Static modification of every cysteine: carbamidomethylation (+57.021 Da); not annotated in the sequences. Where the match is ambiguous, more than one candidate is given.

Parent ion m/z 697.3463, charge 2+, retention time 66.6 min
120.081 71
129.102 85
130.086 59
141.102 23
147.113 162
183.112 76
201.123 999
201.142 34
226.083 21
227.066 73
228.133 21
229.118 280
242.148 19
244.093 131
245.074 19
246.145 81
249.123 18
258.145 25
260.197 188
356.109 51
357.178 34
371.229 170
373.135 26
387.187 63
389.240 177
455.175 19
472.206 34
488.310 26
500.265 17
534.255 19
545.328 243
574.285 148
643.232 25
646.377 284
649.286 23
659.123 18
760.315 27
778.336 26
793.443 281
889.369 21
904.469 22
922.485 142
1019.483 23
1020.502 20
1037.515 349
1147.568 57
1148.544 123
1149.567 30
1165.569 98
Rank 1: DLQDEFTGVELK [near certain]
Calculated mass: 1392.6773 Da; Precursor mass error: +0.6 ppm; Bond coverage: 10 of 11; Measured neutral mass: 1392.678 Da
Ion assignments: y1 at 147.113, y2 at 260.197, y3 at 389.240, y4 at 488.310, y5 at 545.328, y6 at 646.377, y7 at 793.443, y8 at 922.485, y9 at 1037.515, y10 at 1165.569, b2 at 229.118, b3 at 357.178, b4 at 472.206, y1-H2O at 129.102, y1-NH3 at 130.086, y3-H2O at 371.229, y8-H2O at 904.469, y9-NH3 at 1020.502, y10-H2O at 1147.568, y10-NH3 at 1148.544, y10-H2O²⁺ at 574.285, b4-NH3 at 455.175, b8-NH3 at 889.369, a2 at 201.123, internal LQ at 242.148, internal QD at 244.093, internal FT at 249.123, internal TGV at 258.145, internal QDE at 373.135, internal TGVE at 387.187, immonium F at 120.081

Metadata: The proteins packaged in purified particles of medusavirus, a large DNA virus from hot spring water that infects Acanthamoeba, were identified. A single shotgun proteomics run of the purified virions was acquired. Sample details: organism: Medusavirus; material: purified virus particles; extract: whole virion proteins, tryptic digest; genome: AP018495. The proteins were cleaved with trypsin. Mass spectrometer: Q Exactive Plus.